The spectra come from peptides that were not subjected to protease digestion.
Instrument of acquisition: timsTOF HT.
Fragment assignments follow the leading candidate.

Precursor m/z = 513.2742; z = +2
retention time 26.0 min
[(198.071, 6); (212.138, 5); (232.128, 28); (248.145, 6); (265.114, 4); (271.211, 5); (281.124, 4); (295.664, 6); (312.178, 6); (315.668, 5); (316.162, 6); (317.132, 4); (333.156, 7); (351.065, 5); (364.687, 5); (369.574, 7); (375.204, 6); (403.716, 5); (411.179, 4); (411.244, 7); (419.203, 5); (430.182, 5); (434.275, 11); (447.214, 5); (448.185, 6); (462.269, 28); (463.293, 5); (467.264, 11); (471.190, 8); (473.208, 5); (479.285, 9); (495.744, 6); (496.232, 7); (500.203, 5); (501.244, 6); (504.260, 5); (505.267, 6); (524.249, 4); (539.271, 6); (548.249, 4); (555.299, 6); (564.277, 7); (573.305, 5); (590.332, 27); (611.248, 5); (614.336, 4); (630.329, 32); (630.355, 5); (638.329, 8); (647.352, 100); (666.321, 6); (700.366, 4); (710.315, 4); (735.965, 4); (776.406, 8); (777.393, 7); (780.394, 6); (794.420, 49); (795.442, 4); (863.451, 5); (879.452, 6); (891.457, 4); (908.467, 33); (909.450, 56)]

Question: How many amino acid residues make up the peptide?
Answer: 9 residues in total.

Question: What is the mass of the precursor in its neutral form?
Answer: The m/z less the proton mass (1.00728), all multiplied by 2, is 1024.534 Da.

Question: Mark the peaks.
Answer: 232.128 is y2 | 564.277 is y5 | 462.269 is b4 | 590.332 is b5 | 295.664 is b5++ | 647.352 is b6 | 794.420 is b7 | 908.467 is b8 | 710.315 is y6-NH3 | 573.305 is b5-NH3 | 630.329 is b6-NH3 | 315.668 is b6-NH3++ | 776.406 is b7-H2O | 777.393 is b7-NH3 | 271.211 is a3 | 434.275 is a4 | 504.260 is p-H2O++ | 333.156 is int. QGF

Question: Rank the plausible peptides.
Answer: KGLYQGFNV
Confidence: 0.99

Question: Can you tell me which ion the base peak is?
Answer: m/z 647.352 represents b6, namely the first 6 residues (KGLYQG), charge 1+.

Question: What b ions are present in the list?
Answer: b4, b5, b6, b7 and b8.

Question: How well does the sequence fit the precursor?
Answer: The m/z should be 513.2744 in theory, so the error is -0.3 ppm.

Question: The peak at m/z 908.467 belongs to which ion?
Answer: The m/z 908.467 peak is b8, meaning the first 8 residues (KGLYQGFN), charge 1+.